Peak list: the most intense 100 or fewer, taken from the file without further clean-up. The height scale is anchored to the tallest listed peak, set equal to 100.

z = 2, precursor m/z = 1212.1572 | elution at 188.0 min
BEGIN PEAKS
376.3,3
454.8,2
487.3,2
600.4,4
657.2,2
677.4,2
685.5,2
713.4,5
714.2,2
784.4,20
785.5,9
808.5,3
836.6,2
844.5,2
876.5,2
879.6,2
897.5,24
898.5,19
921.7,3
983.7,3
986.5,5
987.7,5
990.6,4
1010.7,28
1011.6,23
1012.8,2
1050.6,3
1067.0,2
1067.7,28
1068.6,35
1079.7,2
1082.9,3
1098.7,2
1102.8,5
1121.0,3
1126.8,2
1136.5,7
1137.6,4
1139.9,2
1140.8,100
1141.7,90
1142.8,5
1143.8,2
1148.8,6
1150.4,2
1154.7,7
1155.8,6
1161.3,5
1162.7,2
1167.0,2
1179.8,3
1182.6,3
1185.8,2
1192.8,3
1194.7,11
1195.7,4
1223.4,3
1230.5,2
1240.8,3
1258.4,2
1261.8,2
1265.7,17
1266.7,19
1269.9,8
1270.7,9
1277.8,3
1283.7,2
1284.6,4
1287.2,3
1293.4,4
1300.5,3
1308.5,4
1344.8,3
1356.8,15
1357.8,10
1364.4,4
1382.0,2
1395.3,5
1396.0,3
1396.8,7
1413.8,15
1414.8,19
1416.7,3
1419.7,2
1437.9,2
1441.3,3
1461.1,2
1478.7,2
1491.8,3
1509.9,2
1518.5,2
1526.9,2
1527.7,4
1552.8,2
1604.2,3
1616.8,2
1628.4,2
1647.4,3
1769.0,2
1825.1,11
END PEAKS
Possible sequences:
#1 [Acetyl]-AVAVAMAGALIGSEPGPAEELAK[TMT6plex] (high)
PTMs: acetylation on the N-terminus and a TMT 6/10/11-plex tag on K23; Calculated monoisotopic mass: 2422.2981 Da; Precursor mass error: +0.7 ppm; Matched intensity: 56%; Bond coverage: 9 of 22; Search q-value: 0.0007; Species: Homo sapiens; Residues the ladder does not order: A1-G8, P15-G16, P17-A22
Peak labels: {"1140.8": "y_9", "1141.7": "y_9+i", "1067.7": "b_12", "1010.7": "b_11", "897.5": "b_10", "784.4": "b_9", "1266.7": "b_14-NH3", "1265.7": "b_14-H2O", "1413.8": "y_12", "1356.8": "y_11", "1357.8": "y_11+i", "785.5": "b_9+i", "1269.9": "y_10", "1396.8": "y_12-NH3", "1154.7": "b_13", "713.4": "b_8", "986.5": "y_7", "376.3": "y_1", "879.6": "b_10-H2O", "714.2": "b_8+i", "1509.9": "y_13-NH3", "1283.7": "b_14", "1437.9": "b_16", "685.5": "a_8", "1526.9": "y_13"}

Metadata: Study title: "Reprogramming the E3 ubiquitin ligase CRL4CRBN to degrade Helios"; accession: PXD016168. Sample organism: Homo sapiens. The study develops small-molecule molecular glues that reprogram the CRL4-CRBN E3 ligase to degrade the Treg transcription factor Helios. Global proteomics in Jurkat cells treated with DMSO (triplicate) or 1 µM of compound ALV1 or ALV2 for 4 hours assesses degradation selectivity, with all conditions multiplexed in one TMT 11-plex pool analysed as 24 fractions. Recorded for this sample: run type: fraction series; strain: Jurkat; material: cells; health: T-cell acute lymphoblastic leukemia cell line; time: 4 hours; tmt channels: vehicle (DMSO) x3, ALV1 1 µM, ALV2 1 µM; fraction: 24. Proteins were cut into peptides with trypsin. Recorded with CID fragmentation (instrument: Orbitrap Fusion Lumos). Expect fragment mass errors of up to 0.5 m/z.